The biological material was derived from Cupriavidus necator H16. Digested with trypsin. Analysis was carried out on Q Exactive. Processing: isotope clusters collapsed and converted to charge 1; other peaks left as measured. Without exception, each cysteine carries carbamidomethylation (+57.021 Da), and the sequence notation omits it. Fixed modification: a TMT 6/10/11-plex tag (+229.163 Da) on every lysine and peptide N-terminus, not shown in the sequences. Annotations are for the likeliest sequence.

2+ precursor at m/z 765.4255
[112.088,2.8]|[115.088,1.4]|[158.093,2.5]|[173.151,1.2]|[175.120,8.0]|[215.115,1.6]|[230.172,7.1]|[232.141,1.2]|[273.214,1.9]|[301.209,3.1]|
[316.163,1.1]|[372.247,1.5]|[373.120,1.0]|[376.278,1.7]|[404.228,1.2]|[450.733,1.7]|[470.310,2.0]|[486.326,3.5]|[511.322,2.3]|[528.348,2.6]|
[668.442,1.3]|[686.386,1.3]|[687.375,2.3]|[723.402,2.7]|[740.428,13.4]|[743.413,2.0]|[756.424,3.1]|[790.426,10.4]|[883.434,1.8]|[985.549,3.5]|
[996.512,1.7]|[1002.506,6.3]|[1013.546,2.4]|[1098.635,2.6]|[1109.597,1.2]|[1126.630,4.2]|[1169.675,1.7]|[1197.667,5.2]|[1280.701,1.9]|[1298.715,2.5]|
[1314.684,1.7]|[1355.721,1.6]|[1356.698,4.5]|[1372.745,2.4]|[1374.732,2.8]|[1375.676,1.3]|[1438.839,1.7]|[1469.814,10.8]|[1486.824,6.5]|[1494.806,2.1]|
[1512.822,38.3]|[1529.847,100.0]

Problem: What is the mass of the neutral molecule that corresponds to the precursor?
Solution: 1528.836 Da, calculated as (m/z − 1.00728) × 2.

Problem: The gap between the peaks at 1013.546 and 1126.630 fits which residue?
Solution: gap=113.084; residue=leucine or isoleucine (L/I); residue mass=113.084

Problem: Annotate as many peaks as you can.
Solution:
m/z 175.12: y1 +R
m/z 232.14: y2 +G
m/z 404.23: y4 +AT
m/z 790.43: y7 +CII
m/z 1002.51: y9 +PD
m/z 301.21: b1 +A
m/z 372.25: b2 +A
m/z 528.35: b3 +R
m/z 740.43: b5 +PD
m/z 450.73: b6²⁺ +C
m/z 1013.55: b7 +I
m/z 1126.63: b8 +I
m/z 1197.67: b9 +A
m/z 1298.72: b10 +T
m/z 158.09: y1-NH3
m/z 215.12: y2-NH3
m/z 316.16: y3-NH3
m/z 511.32: b3-NH3
m/z 723.40: b5-NH3
m/z 883.43: b6-NH3
m/z 996.51: b7-NH3
m/z 1109.60: b8-NH3
m/z 1280.70: b10-H2O
m/z 273.21: a1
m/z 985.55: a7
m/z 1098.64: a8
m/z 1169.68: a9
m/z 756.42: precursor-H2O²⁺
m/z 1529.85: precursor
m/z 373.12: int(PDC)
m/z 112.09: imm. R-NH3
m/z 230.17: tag ion

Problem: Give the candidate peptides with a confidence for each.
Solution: AARPDCIIATGR, probability 0.99

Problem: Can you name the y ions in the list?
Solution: y1, y2, y4, y7 and y9.